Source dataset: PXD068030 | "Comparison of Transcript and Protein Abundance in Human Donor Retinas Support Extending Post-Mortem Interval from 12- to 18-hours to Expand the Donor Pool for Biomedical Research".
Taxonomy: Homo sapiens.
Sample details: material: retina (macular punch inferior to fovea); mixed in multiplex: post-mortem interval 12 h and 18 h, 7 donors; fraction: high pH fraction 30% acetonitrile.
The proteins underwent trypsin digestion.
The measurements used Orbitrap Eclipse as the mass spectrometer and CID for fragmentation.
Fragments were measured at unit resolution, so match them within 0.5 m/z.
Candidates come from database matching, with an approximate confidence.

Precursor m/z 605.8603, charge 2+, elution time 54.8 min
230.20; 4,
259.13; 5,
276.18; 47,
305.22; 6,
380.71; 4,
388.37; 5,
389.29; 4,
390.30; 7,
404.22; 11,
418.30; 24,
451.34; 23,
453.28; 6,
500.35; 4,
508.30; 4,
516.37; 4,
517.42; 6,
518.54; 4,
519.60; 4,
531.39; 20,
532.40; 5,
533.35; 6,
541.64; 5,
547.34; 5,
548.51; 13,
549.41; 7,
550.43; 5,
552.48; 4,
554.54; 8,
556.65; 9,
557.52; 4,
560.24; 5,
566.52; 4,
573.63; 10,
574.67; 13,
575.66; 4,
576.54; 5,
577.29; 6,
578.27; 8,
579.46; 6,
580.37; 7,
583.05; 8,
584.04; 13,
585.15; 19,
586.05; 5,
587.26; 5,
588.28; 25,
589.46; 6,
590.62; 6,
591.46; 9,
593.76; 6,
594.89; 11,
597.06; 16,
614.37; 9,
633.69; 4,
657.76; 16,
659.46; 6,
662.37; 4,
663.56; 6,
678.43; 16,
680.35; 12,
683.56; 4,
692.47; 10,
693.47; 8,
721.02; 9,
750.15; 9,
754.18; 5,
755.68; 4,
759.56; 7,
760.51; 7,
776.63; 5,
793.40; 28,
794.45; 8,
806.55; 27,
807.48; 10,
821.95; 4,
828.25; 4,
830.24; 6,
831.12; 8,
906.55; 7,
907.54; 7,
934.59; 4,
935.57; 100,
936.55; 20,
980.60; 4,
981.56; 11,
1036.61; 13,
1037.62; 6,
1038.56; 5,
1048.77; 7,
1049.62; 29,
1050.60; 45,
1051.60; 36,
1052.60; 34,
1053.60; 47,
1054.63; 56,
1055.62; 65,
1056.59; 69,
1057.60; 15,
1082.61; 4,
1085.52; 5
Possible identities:
1) [TMTpro]-ILFQETR	very strong
Calculated mass: 1209.7042 Da
Error: +1.5 ppm
Intensity explained: 30%
Protein's organism: Homo sapiens
Neutral mass: 1209.706 Da
Ions assigned: 276.18 -> y2+, 533.35 -> y4+, 680.35 -> y5+, 793.40 -> y6+, 418.30 -> b1+, 531.39 -> b2+, 678.43 -> b3+, 806.55 -> b4+, 935.57 -> b5+, 1036.61 -> b6+, 259.13 -> y2-NH3+, 662.37 -> y5-H2O+, 390.30 -> a1+, 907.54 -> a5+, 597.06 -> parent-H2O++, 532.40 -> b2+ 13C, 794.45 -> y6+ 13C, 807.48 -> b4+ 13C, 936.55 -> b5+ 13C, 1037.62 -> b6+ 13C